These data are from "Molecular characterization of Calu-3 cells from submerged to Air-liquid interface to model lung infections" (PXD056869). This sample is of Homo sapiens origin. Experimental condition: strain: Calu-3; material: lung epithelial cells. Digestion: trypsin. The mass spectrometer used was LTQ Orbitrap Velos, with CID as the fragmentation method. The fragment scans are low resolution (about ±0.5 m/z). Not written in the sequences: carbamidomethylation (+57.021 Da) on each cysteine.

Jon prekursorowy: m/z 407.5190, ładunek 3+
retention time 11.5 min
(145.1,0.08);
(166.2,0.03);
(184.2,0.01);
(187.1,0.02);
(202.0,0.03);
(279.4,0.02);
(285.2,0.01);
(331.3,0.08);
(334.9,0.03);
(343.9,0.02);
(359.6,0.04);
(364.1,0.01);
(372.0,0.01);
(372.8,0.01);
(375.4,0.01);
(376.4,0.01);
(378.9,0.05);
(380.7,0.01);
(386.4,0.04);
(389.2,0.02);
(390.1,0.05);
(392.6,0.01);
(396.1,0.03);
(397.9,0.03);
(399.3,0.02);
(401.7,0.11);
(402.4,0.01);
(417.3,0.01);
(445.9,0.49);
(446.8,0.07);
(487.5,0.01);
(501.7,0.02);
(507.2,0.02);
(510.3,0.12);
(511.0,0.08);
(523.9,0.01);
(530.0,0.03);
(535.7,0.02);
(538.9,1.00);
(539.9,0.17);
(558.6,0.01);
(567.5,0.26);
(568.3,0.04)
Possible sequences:
1. SGGEGM[+15.9949]EPERR [confident, 99%]
Modifications: oxidation on M6
Theoretical neutral mass: 1219.5251 Da
Bonds covered: 4 of 10
Taxon: Homo sapiens
Specificity: one end was not made by the enzyme
Order not fixed by the main ion series: E4-E7, P8-R11
Annotated peaks:
b2 145.1
b3 202.0
y4²⁺ 279.4
precursor-H2O³⁺ 401.7
y7²⁺ or b9²⁺ 445.9
y8²⁺ 510.3
y9²⁺ 538.9
y10²⁺ 567.5